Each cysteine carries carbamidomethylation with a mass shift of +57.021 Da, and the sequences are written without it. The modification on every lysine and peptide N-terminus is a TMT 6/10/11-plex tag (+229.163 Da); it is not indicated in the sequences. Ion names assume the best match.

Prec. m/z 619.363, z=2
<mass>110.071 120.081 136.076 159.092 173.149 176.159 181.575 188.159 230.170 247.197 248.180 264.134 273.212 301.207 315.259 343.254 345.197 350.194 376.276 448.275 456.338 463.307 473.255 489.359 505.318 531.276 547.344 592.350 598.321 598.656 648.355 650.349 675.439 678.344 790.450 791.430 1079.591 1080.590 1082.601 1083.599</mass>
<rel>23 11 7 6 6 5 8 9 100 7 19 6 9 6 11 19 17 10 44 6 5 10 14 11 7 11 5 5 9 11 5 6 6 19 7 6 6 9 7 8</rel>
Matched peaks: 376.28 y1 | 505.32 y2 | 301.21 b1 | 473.26 b3 | 273.21 a1 | 120.08 F immonium | 230.17 tag ion
Best match: AGDLFEK
Posterior probability: 0.60
Observed mass: 1236.711 Da

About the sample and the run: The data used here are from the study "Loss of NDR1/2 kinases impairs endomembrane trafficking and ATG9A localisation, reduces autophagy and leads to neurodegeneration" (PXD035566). Sample origin: Mus musculus. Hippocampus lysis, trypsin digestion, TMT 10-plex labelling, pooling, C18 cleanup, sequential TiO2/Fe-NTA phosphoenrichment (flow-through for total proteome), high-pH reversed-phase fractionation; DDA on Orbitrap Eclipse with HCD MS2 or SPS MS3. Sample conditions: strain: C57BL/6J background; material: hippocampus; time: postnatal day 20; extract: total proteome (phospho-enrichment flow-through), high-pH reversed-phase fraction; tmt mix: 5 control and 5 Ndr1/2 double knockout hippocampi; fraction: high-pH fraction 4. Digestion of the proteins employed trypsin. Run on Orbitrap Eclipse, fragmented with HCD.